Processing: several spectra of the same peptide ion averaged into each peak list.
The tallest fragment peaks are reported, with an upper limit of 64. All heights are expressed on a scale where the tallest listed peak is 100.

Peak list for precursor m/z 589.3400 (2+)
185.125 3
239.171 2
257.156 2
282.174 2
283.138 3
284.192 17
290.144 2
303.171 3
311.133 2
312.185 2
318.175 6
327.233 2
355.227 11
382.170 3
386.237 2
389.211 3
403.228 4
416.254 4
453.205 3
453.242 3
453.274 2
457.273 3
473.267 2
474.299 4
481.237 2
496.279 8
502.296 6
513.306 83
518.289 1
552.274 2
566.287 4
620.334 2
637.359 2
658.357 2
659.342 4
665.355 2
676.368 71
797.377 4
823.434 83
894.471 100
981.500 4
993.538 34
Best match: ALVAFYPLAGR
Certainty: very high
PTMs: none
Formula: C57H88N14O13
Share of listed intensity explained: 91%
Peak assignments: b2+ (185.125), y5++ (257.156), int PLA (282.174), int FY-CO (283.138), b3+ (284.192), y3+ (303.171), int FY (311.133), int VAF (318.175), a4+ (327.233), b4+ (355.227), int AFY (382.170), y4+ (416.254), a5+ (474.299), int VAFY (481.237), y5-NH3+ (496.279), b5+ (502.296), y5+ (513.306), a6+ (637.359), y6-NH3+ (659.342), b6+ (665.355), y6+ (676.368), y7+ (823.434), y8+ (894.471), y9+ (993.538)

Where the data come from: The specimen is from Zea mays. MS2 fragmentation method: CID.